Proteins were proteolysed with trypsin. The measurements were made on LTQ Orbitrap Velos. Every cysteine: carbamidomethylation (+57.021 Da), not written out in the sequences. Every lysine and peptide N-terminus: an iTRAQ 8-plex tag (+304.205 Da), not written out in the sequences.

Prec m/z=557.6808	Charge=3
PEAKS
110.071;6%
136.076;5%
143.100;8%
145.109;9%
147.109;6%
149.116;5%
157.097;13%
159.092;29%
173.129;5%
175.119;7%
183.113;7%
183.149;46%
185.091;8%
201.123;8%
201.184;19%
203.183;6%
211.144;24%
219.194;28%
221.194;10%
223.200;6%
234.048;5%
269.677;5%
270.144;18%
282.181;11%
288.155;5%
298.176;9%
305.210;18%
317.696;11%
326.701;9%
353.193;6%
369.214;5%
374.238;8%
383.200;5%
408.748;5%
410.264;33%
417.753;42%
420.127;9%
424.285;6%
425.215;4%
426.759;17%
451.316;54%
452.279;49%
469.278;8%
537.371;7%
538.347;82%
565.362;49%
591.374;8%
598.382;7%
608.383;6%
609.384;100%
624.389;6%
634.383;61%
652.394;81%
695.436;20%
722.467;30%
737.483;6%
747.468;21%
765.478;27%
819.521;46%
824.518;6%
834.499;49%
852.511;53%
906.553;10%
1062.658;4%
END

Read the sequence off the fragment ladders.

From precursor m/z 557.6808 and charge 3+, the neutral mass comes to 1670.021 Da.

y ions, from the C-terminus, starting at water plus a proton (19.018):
y1 451.316: +432.298 = K(+304.21)
y2 538.347: +87.031 = S
y3 609.384: +71.037 = A
y4 722.467: +113.083 = L/I
y5 819.521: +97.054 = P
y6 906.553: +87.032 = S
Delta (MH+ - last y): 764.47 = an unassigned stretch

b ions read from the N-terminal end; the starting point is a proton (1.007):
b1 452.279: +451.272 = F with the terminal +304.21
b2 565.362: +113.083 = L/I
b3 652.394: +87.032 = S
b4 765.478: +113.084 = L/I
b5 852.511: +87.033 = S

Calculated mass 1670.023 Da; matched peptide FLSISPLASK. The masses do not tell L from I, so that choice is not read from the ladders.

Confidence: 0.99
Annotated peaks:
  157.097 int. SP-28
  173.129 int. LS-28
  183.113 int. LS-18
  183.149 int. PL-28
  185.091 int. SP
  201.123 int. LS
  211.144 int. PL
  269.677 y2^2
  270.144 int. SIS-18
  282.181 int. PLA
  288.155 int. SIS
  298.176 int. ISP
  305.210 tag ion
  369.214 int. SPLA
  410.264 y5^2
  424.285 a1
  451.316 y1
  452.279 b1
  537.371 a2
  538.347 y2
  565.362 b2
  591.374 y3-18
  609.384 y3
  634.383 b3-18
  652.394 b3
  722.467 y4
  737.483 a4
  747.468 b4-18
  765.478 b4
  819.521 y5
  824.518 a5
  834.499 b5-18
  852.511 b5
  906.553 y6